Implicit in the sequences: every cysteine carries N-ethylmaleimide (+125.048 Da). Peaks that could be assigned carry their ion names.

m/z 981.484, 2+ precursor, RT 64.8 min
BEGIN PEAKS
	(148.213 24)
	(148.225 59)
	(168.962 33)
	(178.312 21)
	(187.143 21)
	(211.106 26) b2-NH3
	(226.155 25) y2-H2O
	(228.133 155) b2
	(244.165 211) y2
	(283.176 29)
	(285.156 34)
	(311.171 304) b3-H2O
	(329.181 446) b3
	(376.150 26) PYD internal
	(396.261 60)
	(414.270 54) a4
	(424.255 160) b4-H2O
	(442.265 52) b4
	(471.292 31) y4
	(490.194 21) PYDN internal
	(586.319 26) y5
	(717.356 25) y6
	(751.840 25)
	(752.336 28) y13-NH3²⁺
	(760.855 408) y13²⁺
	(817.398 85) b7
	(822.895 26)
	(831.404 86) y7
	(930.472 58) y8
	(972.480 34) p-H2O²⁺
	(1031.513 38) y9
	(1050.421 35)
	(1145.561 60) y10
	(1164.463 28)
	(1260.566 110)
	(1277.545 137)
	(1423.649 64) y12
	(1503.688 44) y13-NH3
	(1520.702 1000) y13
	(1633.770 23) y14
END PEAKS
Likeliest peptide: LNTLPYDNTVNMDNIPK, probability 99%
Modified residues: none | Calculated mass: 1960.9564 Da | Bonds covered: 12 of 16 | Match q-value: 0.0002 | Neutral mass: 1960.953 Da | Residues the ladder does not order: L1-N2, Y6-D7, N14-I15, P16-K17

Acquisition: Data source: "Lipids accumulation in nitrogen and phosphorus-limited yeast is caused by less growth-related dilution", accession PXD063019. Species in the dataset: Yarrowia lipolytica and Rhodotorula toruloides. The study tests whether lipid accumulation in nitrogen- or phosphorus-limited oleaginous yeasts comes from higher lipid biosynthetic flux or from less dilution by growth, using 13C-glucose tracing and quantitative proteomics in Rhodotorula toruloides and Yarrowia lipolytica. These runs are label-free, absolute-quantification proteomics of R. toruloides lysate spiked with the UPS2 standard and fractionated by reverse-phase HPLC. Cleavage enzyme: trypsin. Fragmentation by HCD.